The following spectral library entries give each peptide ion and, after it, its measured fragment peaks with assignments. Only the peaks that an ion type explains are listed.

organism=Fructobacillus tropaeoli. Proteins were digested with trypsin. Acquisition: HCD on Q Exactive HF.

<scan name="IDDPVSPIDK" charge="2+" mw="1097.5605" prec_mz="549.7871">
<mass>70.066 72.081 84.081 86.097 129.103 130.086 147.113 159.112 169.097 169.133 183.150 185.092 187.108 197.129 201.123 211.144 213.086 229.118 262.140 284.162 298.175 326.171 344.145 399.186 413.202 423.187 454.264 472.276 541.295 559.308 609.322 755.431</mass>
<relInt>14 14 4 100 5 3 8 2 2 4 2 3 2 3 11 2 2 13 5 2 1 2 6 2 3 1 1 14 1 12 1 7</relInt>
<label>"Imm-P" "Imm-V" "Imm-K-NH3" "Imm-L/I" "y1-H2O+" "y1-NH3+" "y1+" "internal VS-CO" "internal VS-H2O" "internal PV-CO" "internal PI-CO" "internal SP" "internal VS" "internal PV" "a2+" "internal PI" "internal DP" "b2+" "y2+" "internal PVS" "internal SPI" "internal PID" "b3+" "internal DPVS" "internal SPID" "b4-H2O+" "y4-H2O+" "y4+" "y5-H2O+" "y5+" "internal PVSPID" "y7+"</label>
</scan>
How sure: 99%

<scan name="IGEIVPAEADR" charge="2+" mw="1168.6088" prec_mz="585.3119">
<mass>70.066 72.081 84.045 86.097 88.040 102.055 143.118 169.097 171.113 175.119 185.165 187.071 197.128 213.159 215.139 243.134 272.160 298.139 300.155 329.659 361.182 385.244 399.223 413.239 484.201 490.223 561.263 641.295 658.315 757.380</mass>
<relInt>9 28 5 100 3 10 4 2 20 18 27 7 4 14 7 8 7 2 55 2 4 8 14 9 2 2 2 2 56 8</relInt>
<label>"Imm-P" "Imm-V" "Imm-E-H2O" "Imm-L/I" "Imm-D" "Imm-E" "a2+" "internal PA" "b2+" "y1+" "internal IV-CO" "internal GE" "internal VP" "internal IV" "internal EI-CO" "internal EI" "a3+" "internal PAE" "b3+" "y6++" "y3+" "a4+" "internal GEIV" "b4+" "internal PAEAD" "y4+" "y5+" "y6-NH3+" "y6+" "y7+"</label>
</scan>
How sure: 99%

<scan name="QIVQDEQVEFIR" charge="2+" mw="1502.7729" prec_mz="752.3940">
<mass>72.081 84.045 86.097 101.071 102.055 175.119 200.139 214.155 224.139 225.123 228.134 242.150 244.092 288.202 323.207 324.189 341.219 343.164 373.135 435.271 451.264 452.255 564.315 566.296 663.382 743.888 791.443</mass>
<relInt>100 10 9 24 2 24 3 99 27 7 14 43 8 7 14 11 14 4 7 17 4 3 18 3 8 4 5</relInt>
<label>"Imm-V" "Imm-E-H2O" "Imm-L/I" "a1+" "Imm-E" "y1+" "internal VQ-CO" "a2+" "b2-H2O+" "b2-NH3+" "internal VQ" "b2+" "internal QD" "y2+" "b3-H2O+" "b3-NH3+" "b3+" "internal VQD" "internal QDE" "y3+" "b4-H2O+" "b4-NH3+" "y4+" "b5-H2O+" "y5+" "parent-NH3++" "y6+"</label>
</scan>
How sure: 99%